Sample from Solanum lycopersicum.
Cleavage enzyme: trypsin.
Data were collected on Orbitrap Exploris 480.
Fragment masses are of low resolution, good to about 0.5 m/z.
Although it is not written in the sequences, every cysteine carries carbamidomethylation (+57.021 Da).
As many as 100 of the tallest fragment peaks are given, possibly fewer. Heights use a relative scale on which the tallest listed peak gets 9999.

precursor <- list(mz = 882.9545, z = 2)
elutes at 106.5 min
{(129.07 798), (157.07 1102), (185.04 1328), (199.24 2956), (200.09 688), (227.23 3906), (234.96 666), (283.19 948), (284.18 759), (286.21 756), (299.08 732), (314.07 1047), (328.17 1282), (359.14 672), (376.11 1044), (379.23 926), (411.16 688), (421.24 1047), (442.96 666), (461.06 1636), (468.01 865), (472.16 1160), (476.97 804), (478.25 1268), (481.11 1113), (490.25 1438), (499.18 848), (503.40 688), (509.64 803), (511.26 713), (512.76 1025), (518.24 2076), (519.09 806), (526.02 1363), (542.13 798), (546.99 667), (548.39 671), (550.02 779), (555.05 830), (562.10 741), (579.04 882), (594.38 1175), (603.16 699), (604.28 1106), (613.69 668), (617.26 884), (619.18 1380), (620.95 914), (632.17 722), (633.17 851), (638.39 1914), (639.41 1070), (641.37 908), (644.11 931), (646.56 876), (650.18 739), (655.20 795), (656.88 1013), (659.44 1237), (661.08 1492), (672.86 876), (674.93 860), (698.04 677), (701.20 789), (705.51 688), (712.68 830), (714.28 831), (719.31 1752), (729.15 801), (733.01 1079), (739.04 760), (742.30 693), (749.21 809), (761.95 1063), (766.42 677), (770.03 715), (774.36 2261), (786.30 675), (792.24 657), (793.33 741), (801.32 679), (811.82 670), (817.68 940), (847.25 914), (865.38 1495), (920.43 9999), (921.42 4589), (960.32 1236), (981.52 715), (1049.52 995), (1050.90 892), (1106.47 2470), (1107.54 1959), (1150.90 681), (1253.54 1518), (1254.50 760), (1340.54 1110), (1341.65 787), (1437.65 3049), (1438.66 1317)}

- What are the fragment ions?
  129.07: y1-H2O, 199.24: a2, 227.23: b2, 328.17: b3, 478.25: y4, 638.39: y5, 641.37: b6-H2O, 659.44: b6, 719.31: y13²⁺, 766.42: y6, 770.03: y14²⁺, 920.43: y8, 921.42: y8 13C, 981.52: b10-H2O, 1049.52: y9, 1106.47: y10, 1107.54: y10 13C, 1253.54: y11, 1254.50: y11 13C, 1340.54: y12, 1341.65: y12 13C, 1437.65: y13, 1438.66: y13 13C

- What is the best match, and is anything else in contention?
  ILTPSFGEPGQCFALK (confidence 0.99)

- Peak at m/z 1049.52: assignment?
  Peak m/z 1049.52 -> y9: the last 9 residues (EPGQCFALK), charge 1+.

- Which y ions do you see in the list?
  y4, y5, y6, y8, y9, y10, y11, y12, y13 and y14.